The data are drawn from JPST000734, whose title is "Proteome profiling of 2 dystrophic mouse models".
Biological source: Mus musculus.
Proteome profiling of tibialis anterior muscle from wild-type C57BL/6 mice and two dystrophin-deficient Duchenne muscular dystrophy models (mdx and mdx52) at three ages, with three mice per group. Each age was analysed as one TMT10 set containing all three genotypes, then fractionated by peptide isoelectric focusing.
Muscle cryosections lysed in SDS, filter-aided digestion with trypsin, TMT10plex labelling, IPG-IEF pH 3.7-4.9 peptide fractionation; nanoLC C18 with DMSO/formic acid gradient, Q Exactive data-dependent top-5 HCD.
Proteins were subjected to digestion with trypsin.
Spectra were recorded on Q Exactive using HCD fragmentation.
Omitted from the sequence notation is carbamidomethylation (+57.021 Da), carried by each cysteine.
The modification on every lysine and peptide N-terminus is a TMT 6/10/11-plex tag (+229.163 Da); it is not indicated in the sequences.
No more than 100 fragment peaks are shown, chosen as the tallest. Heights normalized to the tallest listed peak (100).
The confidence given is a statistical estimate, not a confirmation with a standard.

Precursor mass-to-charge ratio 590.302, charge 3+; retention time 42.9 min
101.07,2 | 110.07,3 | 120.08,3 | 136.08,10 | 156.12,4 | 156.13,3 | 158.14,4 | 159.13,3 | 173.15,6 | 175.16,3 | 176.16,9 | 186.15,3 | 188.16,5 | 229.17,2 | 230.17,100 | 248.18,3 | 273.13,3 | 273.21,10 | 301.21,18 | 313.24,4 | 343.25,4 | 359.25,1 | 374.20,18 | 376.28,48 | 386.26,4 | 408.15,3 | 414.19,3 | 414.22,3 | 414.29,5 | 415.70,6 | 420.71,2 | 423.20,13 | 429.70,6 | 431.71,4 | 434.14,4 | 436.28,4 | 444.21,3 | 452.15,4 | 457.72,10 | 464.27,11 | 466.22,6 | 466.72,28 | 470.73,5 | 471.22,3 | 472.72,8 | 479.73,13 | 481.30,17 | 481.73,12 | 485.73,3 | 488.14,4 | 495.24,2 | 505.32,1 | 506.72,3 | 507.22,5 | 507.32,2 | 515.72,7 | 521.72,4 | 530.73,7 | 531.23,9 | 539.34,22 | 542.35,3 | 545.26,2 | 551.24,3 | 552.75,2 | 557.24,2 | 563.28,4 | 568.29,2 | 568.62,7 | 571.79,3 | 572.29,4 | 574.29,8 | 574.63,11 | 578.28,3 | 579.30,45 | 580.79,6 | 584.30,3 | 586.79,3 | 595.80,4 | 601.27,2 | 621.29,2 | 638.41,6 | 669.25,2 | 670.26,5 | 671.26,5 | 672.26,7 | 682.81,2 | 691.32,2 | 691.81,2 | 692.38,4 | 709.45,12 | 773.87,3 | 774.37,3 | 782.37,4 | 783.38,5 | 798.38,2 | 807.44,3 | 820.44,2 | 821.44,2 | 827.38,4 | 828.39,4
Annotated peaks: imm Q (101.07); imm Y (136.08); tag ion (230.17); a1 (273.21); b1 (301.21); y1-NH3 (359.25); y1 (376.28); y5-NH3^2+ (423.20); y5^2+ (431.71); a2 (436.28); int(DLQS) (444.21); b2 (464.27); y6-H2O^2+ (466.22); y6-NH3^2+ (466.72); y2 (539.34); b3 (579.30); precursor-H2O^3+ (584.30); y8^2+ (595.80); y3 (638.41); b4 (692.38); y4 (709.45); b5 (820.44); b5 M+1 (821.44)
Possible peptides:
1) AYDLQSDAVYK plus a potassium ion in place of a proton (+37.956 Da), site not determined (fairly high)
Protein's organism: Mus musculus